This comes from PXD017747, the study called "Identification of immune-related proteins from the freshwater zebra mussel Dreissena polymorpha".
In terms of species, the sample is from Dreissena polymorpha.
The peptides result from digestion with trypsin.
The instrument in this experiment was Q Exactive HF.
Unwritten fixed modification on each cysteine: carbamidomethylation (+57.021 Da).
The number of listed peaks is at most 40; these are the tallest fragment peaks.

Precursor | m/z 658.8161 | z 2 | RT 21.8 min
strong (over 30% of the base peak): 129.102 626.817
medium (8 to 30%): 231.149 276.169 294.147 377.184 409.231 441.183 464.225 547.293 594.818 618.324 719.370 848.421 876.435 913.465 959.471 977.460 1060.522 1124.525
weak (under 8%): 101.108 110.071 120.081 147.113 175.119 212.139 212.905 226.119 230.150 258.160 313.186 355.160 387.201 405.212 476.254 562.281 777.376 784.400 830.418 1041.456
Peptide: KFEETAAVM[+15.9949]M[+15.9949]K
Confidence in the match: confident, 99%
Mods: oxidation on M9 and oxidation on M10
Elemental formula: C56H93N13O19S2
Theoretical neutral mass: 1315.6152 Da
Precursor mass error: +1.8 ppm
Share of listed intensity explained: 70%
Order not shown by the fragments: K1-F2, E4-A7
Assignments: 129.10 = y1-H2O, 626.82 = p-CH4SO^2+, 977.46 = y9-CH4SO, 1124.53 = y10-CH4SO, 377.18 = y3-CH4SO, 294.15 = y2, 618.32 = y6-CH4SO, 848.42 = y8-CH4SO, 719.37 = y7-CH4SO, 547.29 = y5-CH4SO, 441.18 = y3, 876.44 = b8, 276.17 = b2, 230.15 = y2-CH4SO, 777.38 = b7, 476.25 = y4-CH4SO, 1041.46 = y9, 101.11 = a1, 387.20 = b3-H2O, 147.11 = y1, 120.08 = imm. F, 405.21 = b3, 258.16 = b2-H2O